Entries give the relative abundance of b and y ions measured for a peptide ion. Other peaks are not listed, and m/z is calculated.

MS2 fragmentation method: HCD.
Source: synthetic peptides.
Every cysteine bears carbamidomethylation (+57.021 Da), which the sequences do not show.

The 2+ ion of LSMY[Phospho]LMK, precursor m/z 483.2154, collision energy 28
147.113 6 y1
201.123 14 b2
278.153 7 y2
383.157 4 y5^2
391.237 6 y3
426.673 3 y6^2
575.194 15 b4
634.267 20 y4
688.278 1 b5
765.307 54 y5
852.340 100 y6

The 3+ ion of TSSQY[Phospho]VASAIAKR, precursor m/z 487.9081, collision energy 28
175.119 10 y1
187.629 1 y3^2
189.087 28 b2
244.171 13 y4^2
279.690 6 y5^2
303.214 8 y2
323.206 13 y6^2
358.724 10 y7^2
374.251 38 y3
408.259 7 y8^2
487.335 39 y4
529.773 36 y9^2
558.372 25 y5
593.803 19 y10^2
637.319 100 y11^2
645.404 45 y6
647.207 17 b5
680.835 31 y12^2
716.441 41 y7
746.276 8 b6
815.510 14 y8
817.313 3 b7
1058.539 17 y9

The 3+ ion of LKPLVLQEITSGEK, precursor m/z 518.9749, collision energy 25
147.113 4 y1
242.186 43 b2
261.132 4 y5^2
276.155 1 y2
276.199 4 b5^2
317.674 8 y6^2
332.741 10 b6^2
333.177 10 y3
382.195 1 y7^2
396.771 14 b7^2
420.209 25 y4
446.225 15 y8^2
452.323 4 b4
461.292 12 b8^2
502.767 14 y9^2
517.834 1 b9^2
521.257 87 y5
551.392 36 b5
552.301 2 y10^2
568.358 1 b10^2
634.341 60 y6
657.369 100 y12^2
664.476 18 b6
721.417 8 y13^2
763.383 90 y7
792.534 8 b7
891.442 33 y8
921.577 18 b8
1004.526 10 y9
1034.661 1 b9
1103.594 6 y10

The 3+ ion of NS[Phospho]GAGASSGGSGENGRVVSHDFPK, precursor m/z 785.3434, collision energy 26
147.113 4 y1
244.166 11 y2
282.049 6 b2
339.070 5 b3
391.234 10 y3
410.107 9 b4
467.129 3 b5
571.309 2 y10^2
628.331 2 y11^2
643.320 3 y5
721.363 7 y13^2
730.352 3 y6
764.879 3 y14^2
793.390 10 y15^2
821.900 29 y16^2
865.416 44 y17^2
908.932 92 y18^2
944.451 26 y19^2
972.962 100 y20^2
1008.480 16 y21^2
1036.991 14 y22^2

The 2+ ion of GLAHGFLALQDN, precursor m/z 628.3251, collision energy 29
133.061 39 y1
171.113 3 b2
242.150 17 b3
248.088 49 y2
376.146 20 y3
379.209 7 b4
384.214 4 b8^2
436.230 5 b5
440.756 6 b9^2
489.230 9 y4
560.267 2 y5
562.298 3 b11^2
583.299 20 b6
696.383 34 b7
767.420 100 b8
880.504 62 b9
1008.562 32 b10
1123.589 9 b11

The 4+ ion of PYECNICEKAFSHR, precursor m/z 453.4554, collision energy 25
175.119 6 y1
200.109 1 y3^2
261.123 6 b2
273.643 1 y4^2
309.161 2 y5^2
312.178 4 y2
345.499 5 y8^3
373.209 6 y6^2
383.194 5 y9^3
390.166 7 b3
399.210 10 y3
437.730 8 y7^2
474.552 2 y11^3
517.566 2 y12^3
517.745 100 y8^2
546.234 1 b13^3
546.278 10 y4
550.197 9 b4
571.921 5 y13^3
574.287 14 y9^2
617.315 10 y5
631.309 5 y10^2
633.268 3 b10^2
664.240 20 b5
711.324 5 y11^2
745.410 4 y6
775.846 3 y12^2
777.324 3 b6

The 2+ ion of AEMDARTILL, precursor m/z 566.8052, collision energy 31
132.102 24 y1
201.087 62 b2
245.186 35 y2
388.174 7 b7^2
615.419 8 y5
674.293 6 b6
686.456 49 y6
775.340 34 b7
801.483 63 y7
888.424 82 b8
932.523 100 y8
1001.508 28 b9

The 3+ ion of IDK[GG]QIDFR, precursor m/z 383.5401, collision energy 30
175.119 13 y1
229.118 7 b2
300.161 1 b4^2
322.187 100 y2
437.214 45 y3
471.256 5 b3
550.298 21 y4
599.315 4 b4
678.357 21 y5

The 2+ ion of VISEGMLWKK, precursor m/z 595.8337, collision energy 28
147.113 12 y1
213.160 21 b2
275.208 4 y2
300.192 3 b3
461.287 6 y3
489.758 14 y8^2
546.299 9 y9^2
574.371 3 y4
617.296 3 b6
762.433 14 y6
891.476 8 y7
978.508 100 y8
1091.592 8 y9

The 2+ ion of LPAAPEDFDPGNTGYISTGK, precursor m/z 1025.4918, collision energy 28
147.113 2 y1
204.134 7 y2
211.144 9 b2
282.181 24 b3
305.182 8 y3
353.218 46 b4
392.214 25 y4
450.271 2 b5
505.298 11 y5
579.314 6 b6
668.361 2 y6
694.341 11 b7
725.383 7 y7
826.430 7 y8
841.409 7 b8
849.386 55 y16^2
884.905 20 y17^2
920.423 2 y18^2
940.473 2 y9
956.436 46 b9
968.950 28 y19^2
997.495 4 y10
1094.548 100 y11
1209.575 14 y12
1224.553 2 b12
1356.643 9 y13
1382.622 2 b14
1471.670 6 y14
1545.686 2 b15
1600.713 2 y15
1658.770 2 b16
1697.765 19 y16
1768.802 2 y17